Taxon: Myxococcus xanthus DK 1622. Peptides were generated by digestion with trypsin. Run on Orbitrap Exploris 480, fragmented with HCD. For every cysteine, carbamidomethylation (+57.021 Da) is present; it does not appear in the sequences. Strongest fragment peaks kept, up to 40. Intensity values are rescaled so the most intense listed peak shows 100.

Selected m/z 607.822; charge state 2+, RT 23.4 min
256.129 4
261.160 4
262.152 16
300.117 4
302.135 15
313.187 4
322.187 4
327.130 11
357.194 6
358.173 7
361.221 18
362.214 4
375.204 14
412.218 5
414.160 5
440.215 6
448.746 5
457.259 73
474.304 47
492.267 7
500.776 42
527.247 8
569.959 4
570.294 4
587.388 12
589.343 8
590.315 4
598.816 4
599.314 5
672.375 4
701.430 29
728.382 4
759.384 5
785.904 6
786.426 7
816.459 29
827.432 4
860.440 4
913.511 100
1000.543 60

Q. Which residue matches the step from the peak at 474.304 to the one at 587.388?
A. The two peaks differ by 113.084; this matches leucine or isoleucine (L/I), residue mass 113.084.

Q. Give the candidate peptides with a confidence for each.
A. DVSPDNILVSR (0.99)

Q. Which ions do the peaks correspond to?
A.
262.152,y2
300.117,int. SPD
302.135,b3
327.130,int. PDN
361.221,y3
414.160,int. SPDN
440.215,int. PDNI
448.746,y8-17(2+)
457.259,y8(2+)
474.304,y4
492.267,y9-17(2+)
500.776,y9(2+)
587.388,y5
598.816,prec-18(2+)
599.314,prec-17(2+)
701.430,y6
816.459,y7
913.511,y8
1000.543,y9

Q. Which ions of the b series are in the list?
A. b3.

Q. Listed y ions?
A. y2, y3, y4, y5, y6, y7, y8 and y9.

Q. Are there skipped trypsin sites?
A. No missed cleavages.

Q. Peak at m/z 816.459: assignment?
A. The ion at m/z 816.459 is y7, corresponding to the last 7 residues (DNILVSR), charge 1+.